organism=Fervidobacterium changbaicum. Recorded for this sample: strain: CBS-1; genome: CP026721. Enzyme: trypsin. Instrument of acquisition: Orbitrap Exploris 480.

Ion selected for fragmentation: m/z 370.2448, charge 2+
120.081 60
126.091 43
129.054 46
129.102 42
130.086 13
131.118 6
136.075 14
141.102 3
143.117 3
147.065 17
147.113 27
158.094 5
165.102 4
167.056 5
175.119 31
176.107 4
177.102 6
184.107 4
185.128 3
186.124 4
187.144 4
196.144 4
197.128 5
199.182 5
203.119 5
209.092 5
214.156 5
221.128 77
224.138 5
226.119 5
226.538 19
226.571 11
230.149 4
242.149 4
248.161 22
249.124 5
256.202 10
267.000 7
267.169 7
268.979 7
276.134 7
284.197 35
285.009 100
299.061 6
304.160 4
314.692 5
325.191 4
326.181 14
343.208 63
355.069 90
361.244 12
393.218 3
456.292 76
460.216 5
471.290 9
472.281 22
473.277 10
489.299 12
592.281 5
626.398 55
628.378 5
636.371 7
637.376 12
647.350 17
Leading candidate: LIGLPAR (probable)
Chemical formula: C34H62N10O8
Calculated monoisotopic mass: 738.4752 Da
Share of listed intensity explained: 26%
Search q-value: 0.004
Taxon: Fervidobacterium changbaicum
Precursor neutral mass: 738.475 Da
Cleavage: one end was not made by the enzyme
Residues whose order the peaks leave open: I2-G3, P5-A6
Explained peaks:
- y_1-NH3, 158.094
- y_1, 175.119
- a_2, 199.182
- a_3, 256.202
- b_3, 284.197
- y_3-NH3, 326.181
- y_3, 343.208
- y_4, 456.292
- y_6, 626.398